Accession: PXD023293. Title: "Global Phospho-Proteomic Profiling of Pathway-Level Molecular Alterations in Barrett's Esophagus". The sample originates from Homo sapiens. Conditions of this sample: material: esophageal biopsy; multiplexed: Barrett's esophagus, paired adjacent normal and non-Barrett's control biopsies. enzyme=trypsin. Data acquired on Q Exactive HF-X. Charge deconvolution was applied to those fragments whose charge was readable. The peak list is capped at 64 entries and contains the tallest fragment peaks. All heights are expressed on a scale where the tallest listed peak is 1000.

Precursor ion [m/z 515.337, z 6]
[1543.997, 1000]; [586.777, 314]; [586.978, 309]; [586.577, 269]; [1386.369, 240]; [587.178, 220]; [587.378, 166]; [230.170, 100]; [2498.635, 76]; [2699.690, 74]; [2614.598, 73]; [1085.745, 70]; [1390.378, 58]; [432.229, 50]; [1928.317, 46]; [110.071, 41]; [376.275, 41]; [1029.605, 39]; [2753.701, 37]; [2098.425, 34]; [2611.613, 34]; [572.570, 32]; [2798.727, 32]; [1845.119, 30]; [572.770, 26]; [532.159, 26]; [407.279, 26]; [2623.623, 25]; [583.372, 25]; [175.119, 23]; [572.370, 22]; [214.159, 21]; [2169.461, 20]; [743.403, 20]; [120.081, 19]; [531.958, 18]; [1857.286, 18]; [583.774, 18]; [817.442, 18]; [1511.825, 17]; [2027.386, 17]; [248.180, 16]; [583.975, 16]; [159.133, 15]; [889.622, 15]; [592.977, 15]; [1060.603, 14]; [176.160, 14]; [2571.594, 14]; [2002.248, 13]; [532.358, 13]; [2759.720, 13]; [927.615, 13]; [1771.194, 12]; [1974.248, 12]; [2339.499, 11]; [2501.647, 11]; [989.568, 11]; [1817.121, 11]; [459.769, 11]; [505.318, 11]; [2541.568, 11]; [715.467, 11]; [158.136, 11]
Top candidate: (tmt)-SDEK(tmt)AAVAGK(tmt)K(tmt)PVVGK(tmt)K(tmt) [0.90]
Modifications: a TMT 6/10/11-plex tag on the N-terminus, a TMT 6/10/11-plex tag on K4, a TMT 6/10/11-plex tag on K10, a TMT 6/10/11-plex tag on K11, a TMT 6/10/11-plex tag on K16 and a TMT 6/10/11-plex tag on K17 | Elemental formula: C123[13C]24H254N28[15N]6O35 | Theoretical neutral mass: 3085.9768 Da | Matched intensity: 36% | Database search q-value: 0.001 | From protein: Large ribosomal subunit protein uL4 (RPL4, P36578) | Location: 365-381 | Organism: Homo sapiens | Observed mass: 3085.978 Da | Stretches of unproven order: S1-D2, E3-K4, G9-K11, P12-V13, V14-K16
Peak identities: y1 +K(tmt) (376.275) | y4 +VGK(tmt) (889.622) | y6 +PV (1085.745) | y9 +GK(tmt)K(tmt) (1857.286) | y10 +A (1928.317) | y11 +V (2027.386) | y12 +A (2098.425) | y13 +A (2169.461) | b2 +(tmt)-SD (432.229) | b4(2+) +EK(tmt) (459.769) | b5 +A (989.568) | b6 +A (1060.603) | b11 (2002.248) | a11 (1974.248) | p(2+) (1543.997) | intact tag (230.170)